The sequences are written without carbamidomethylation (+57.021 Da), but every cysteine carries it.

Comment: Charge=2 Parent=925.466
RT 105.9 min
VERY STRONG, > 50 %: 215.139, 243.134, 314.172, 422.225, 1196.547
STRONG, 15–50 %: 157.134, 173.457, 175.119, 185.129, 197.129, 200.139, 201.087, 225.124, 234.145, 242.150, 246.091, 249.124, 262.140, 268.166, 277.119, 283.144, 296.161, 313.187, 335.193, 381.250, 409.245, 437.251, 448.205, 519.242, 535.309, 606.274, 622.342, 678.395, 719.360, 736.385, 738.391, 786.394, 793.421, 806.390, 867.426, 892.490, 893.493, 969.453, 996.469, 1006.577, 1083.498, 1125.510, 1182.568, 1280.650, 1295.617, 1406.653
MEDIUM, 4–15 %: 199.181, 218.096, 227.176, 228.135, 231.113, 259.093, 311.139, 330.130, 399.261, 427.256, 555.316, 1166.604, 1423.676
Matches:
#1 ELALQVAEEMNSLSTSK (prob. 99%)
Modified residues: none; Chemical formula: C77H132N20O30S; Calculated monoisotopic mass: 1848.9139 Da; Explained intensity: 64%; Bond coverage: 14 of 16; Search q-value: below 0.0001; Source protein: RNA helicase (HMPREF0397_1226, D5RDE1); Residues: 87-103; Taxon: Fusobacterium nucleatum
Peak labels: b3 at 314.17, y11 at 1196.55, b2 at 243.13, a2 at 215.14, y4 at 422.23, y12 at 1295.62, int. LQ at 242.15, b3-H2O at 296.16, y10 at 1125.51, y7 at 736.39, int. ALQ at 313.19, y9 at 996.47, y8 at 867.43, y6 at 622.34, int. LA at 185.13, int. MN at 246.09, y5 at 535.31, int. LA-CO at 157.13, y13-NH3 at 1406.65, y2 at 234.15, b2-H2O at 225.12, b4-H2O at 409.25, y7-NH3 at 719.36, y3 at 335.19, int. AE at 201.09, int. QV-CO at 200.14, y13 at 1423.68, int. MN-CO at 218.10, b4 at 427.26, int. AEE at 330.13, int. QV at 228.14, a4 at 399.26, int. EE at 259.09, b5 at 555.32
Likely interfering peptide: EFMNFVNYSLSAADDK [z=2] - y2 at 262.14, b2 at 277.12, y4 at 448.21, y5 at 519.24, y6 at 606.27, y8 at 806.39, y9 at 969.45, y10 at 1083.50, y11 at 1182.57

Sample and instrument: Sample organism: Fusobacterium nucleatum subsp. nucleatum ATCC 23726. Sample conditions: strain: ATCC 23726; material: cells; genome: NZ_CP028109.1. Digestion of the proteins employed trypsin. MS2 spectra: HCD, acquired on Orbitrap Fusion.